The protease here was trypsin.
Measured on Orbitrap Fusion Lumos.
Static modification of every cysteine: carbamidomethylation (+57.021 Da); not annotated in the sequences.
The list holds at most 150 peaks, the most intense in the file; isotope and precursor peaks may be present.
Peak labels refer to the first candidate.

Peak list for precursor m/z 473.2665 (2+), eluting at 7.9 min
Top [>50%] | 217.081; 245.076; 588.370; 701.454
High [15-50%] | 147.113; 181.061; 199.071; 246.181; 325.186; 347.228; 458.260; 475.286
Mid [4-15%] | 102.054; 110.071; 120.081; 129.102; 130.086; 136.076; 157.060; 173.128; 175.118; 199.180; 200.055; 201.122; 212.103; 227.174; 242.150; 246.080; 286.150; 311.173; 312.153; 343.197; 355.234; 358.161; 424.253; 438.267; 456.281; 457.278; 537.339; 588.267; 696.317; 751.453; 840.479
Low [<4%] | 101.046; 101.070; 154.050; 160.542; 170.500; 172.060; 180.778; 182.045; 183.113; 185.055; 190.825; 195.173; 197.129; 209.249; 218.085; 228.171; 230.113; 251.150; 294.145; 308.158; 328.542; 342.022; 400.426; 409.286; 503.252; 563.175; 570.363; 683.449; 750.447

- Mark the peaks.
  147.113 is y1 +K; 246.181 is y2 +V; 347.228 is y3 +T; 475.286 is y4 +Q; 588.370 is y5 +L; 701.454 is y6 +I; 245.076 is b2 +DE; 358.161 is b3 +I; 129.102 is y1-H2O; 130.086 is y1-NH3; 228.171 is y2-H2O; 457.278 is y4-H2O; 458.260 is y4-NH3; 570.363 is y5-H2O; 683.449 is y6-H2O; 217.081 is a2; 173.128 is internal TV-CO; 183.113 is internal TV-H2O; 199.180 is internal IL-CO; 201.122 is internal TV; 212.103 is internal QT-H2O; 227.174 is internal IL; 230.113 is internal QT; 242.150 is internal LQ; 325.186 is internal LQT-H2O; 343.197 is internal LQT; 355.234 is internal ILQ; 456.281 is internal ILQT; 101.070 is Imm-Q; 102.054 is Imm-E; 218.085 is a2 iso1; 246.080 is b2 iso1

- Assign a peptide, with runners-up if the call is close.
  DEILQTVK [99%]

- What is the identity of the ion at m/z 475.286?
  The signal at m/z 475.286 is annotated y4: the last 4 residues (QTVK), charge 1+.

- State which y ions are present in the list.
  y1, y2, y3, y4, y5 and y6.

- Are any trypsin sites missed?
  The peptide contains none.